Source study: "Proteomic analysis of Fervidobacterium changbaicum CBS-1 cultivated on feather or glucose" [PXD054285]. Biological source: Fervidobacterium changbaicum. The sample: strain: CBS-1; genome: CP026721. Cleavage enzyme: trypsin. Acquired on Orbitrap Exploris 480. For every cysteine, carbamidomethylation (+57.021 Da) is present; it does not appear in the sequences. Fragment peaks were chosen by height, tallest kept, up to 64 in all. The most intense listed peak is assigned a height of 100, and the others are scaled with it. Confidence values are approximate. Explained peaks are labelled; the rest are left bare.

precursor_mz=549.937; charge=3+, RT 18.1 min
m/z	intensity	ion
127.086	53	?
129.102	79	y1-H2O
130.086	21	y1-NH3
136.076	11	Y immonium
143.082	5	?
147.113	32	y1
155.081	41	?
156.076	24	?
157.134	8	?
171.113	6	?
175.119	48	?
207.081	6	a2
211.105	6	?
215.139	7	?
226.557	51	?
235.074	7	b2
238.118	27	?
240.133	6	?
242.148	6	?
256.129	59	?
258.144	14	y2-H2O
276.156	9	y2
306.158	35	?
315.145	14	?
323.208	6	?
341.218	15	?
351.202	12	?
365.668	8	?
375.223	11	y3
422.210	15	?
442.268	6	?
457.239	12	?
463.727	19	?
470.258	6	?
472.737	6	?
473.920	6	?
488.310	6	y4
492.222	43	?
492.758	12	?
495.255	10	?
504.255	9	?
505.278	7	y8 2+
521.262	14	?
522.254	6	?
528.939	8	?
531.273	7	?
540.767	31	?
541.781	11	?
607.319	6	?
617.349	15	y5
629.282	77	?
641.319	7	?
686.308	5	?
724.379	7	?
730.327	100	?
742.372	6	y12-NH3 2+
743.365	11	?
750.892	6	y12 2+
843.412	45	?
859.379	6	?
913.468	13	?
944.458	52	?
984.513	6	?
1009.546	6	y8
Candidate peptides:
1. M(+15.99)SEM(+15.99)KYTKEIVEK 0.90
Theoretical neutral mass: 1646.7895 Da
Share of listed intensity explained: 19%
Bonds covered: 8 of 12
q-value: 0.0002
Protein: BMP family ABC transporter substrate-binding protein (CBS1_08005, A0ABX5QT34)
Protein positions: 313-325
Species: Fervidobacterium changbaicum
Measured neutral mass: 1646.789 Da
Order not fixed by the main ion series: E3-K5, Y6-K8